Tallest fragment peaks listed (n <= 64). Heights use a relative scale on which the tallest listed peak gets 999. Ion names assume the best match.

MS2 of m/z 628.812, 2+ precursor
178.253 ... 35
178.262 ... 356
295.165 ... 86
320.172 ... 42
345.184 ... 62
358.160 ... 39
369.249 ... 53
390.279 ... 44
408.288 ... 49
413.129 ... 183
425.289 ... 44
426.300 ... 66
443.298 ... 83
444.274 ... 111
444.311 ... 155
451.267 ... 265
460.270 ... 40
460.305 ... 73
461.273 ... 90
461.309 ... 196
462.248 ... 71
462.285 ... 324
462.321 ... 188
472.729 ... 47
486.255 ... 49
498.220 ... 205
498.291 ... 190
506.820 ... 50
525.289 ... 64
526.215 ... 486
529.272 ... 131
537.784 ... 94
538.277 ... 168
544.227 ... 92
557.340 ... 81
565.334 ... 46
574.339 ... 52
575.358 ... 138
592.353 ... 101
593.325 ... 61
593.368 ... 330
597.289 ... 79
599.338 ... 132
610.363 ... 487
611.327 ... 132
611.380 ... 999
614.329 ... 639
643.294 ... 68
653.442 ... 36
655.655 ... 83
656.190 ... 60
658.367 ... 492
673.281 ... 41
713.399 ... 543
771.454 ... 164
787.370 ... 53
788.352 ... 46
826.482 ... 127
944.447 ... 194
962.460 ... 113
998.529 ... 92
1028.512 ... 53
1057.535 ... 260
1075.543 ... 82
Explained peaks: [(295.17, "y2"), (451.27, "y3"), (614.33, "y4"), (713.40, "y5"), (826.48, "y6"), (998.53, "y8"), (544.23, "b5"), (643.29, "b6"), (962.46, "b8"), (1075.54, "b9"), (538.28, "b9^2"), (413.13, "b4-18"), (526.22, "b5-18"), (788.35, "b7-18"), (944.45, "b8-18"), (472.73, "b8-18^2"), (1057.54, "b9-18"), (529.27, "b9-18^2")]
Likeliest peptide: EEGDIVYRLY [0.99]
Calculated mass: 1255.6085 Da; Matched intensity: 36%; From protein: Volume-regulated anion channel subunit LRRC8A (LRRC8A, Q8IWT6); Location: 255-264; Taxon: Homo sapiens; Precursor neutral mass: 1255.609 Da

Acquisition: Organism: Homo sapiens. Conditions of this sample: material: brain tumor tissue; clinical group: medulloblastoma; extract: HLA class I immunoprecipitation (W6/32). Protease digestion: not performed. Setup: Orbitrap Fusion Lumos, CID.